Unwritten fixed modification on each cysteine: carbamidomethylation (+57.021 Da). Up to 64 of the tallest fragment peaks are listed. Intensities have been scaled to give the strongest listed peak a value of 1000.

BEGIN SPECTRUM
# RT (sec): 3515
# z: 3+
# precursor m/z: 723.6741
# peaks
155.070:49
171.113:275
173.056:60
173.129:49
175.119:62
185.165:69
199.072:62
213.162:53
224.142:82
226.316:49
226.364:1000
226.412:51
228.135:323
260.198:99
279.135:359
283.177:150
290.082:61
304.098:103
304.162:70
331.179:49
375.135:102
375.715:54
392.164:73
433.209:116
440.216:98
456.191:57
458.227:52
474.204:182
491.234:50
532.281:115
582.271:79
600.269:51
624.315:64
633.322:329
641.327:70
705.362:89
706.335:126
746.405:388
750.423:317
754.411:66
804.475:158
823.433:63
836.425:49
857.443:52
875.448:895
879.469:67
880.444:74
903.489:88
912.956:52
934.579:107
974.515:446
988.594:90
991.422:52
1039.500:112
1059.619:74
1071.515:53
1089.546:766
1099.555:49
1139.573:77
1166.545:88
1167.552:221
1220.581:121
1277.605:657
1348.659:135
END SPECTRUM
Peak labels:
260.198 y2
750.423 y6
375.715 y6^2+
879.469 y7
1039.500 y8
600.269 y9^2+
213.162 b2
641.327 b6
754.411 b7
823.433 b8-H2O
185.165 a2
Sequences that fit:
1. VLQQGDISECCEPYMVLK, probable, 90%
Elemental formula: C92H149N23O31S3 | Precursor error: +2.4 ppm | Intensity explained: 10% | Cleavages seen: 8 of 17 | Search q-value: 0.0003 | Protein's organism: Homo sapiens | Measured neutral mass: 2168.000 Da | Residues whose order the peaks leave open: V1-L2, Q3-D6, S8-E9, P13-V16, L17-K18
Probably co-isolated: VAGMDVELTVEER, charge 2, m/z 724.36; its peaks: b2 171.113, y1 175.119, b3 228.135, y2 304.162, b5 474.204, y5 633.322, y6 746.405, y7 875.448, y8 974.515, y9 1089.546, y10 1220.581, y11 1277.605

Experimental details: This one is from Homo sapiens. The sample: strain: MCF7; material: cells; extract: pan-14-3-3 immunoprecipitation. Peptides were produced with trypsin as the protease. Instrument: Orbitrap Exploris 480, HCD.